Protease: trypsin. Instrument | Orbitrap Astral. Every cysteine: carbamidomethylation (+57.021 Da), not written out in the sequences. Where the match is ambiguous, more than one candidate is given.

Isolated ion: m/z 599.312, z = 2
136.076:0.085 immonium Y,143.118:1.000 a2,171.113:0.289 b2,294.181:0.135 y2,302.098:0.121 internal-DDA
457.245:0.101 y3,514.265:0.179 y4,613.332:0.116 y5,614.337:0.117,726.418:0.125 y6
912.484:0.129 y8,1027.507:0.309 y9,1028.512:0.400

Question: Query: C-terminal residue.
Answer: K, that is, lysine.

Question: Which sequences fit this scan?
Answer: AVDDAIVGYFK, almost certain